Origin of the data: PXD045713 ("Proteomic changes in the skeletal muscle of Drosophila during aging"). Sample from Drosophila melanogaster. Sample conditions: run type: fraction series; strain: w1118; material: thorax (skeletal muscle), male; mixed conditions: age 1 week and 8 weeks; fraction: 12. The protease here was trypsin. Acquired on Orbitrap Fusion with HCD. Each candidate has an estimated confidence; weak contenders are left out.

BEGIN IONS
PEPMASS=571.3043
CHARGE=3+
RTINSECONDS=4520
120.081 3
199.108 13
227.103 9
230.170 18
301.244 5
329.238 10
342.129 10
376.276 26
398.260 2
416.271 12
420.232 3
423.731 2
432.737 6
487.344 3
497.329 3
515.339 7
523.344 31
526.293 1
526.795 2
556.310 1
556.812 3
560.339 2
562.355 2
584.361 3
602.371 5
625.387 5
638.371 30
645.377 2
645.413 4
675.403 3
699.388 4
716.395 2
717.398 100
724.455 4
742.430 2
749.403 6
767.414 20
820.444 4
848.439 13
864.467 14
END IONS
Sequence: [+229.1629]-VSVSDMPEDFK[+229.1629] (confidence 99%)
Mods: a TMT 6/10/11-plex tag on the N-terminus and a TMT 6/10/11-plex tag on K11 | Chemical formula: C70[13C]8H124N14[15N]2O24S | Theoretical neutral mass: 1710.8904 Da | Share of listed intensity explained: 91% | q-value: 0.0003 | Order not shown by the fragments: none
Peak annotations:
y1: 376.276
y2: 523.344
y3: 638.371
y4: 767.414
y5: 864.467
y5²⁺: 432.737
b1: 329.238
b2: 416.271
b3: 515.339
b4: 602.371
b5: 717.398
b6: 848.439
y4-H2O: 749.403
y5-H2O²⁺: 423.731
b2-H2O: 398.260
b3-H2O: 497.329
b4-H2O: 584.361
b5-H2O: 699.388
a1: 301.244
a3: 487.344
a6: 820.444
internal PE-CO: 199.108
internal PE: 227.103
internal PED: 342.129
immonium F: 120.081
tag ion: 230.170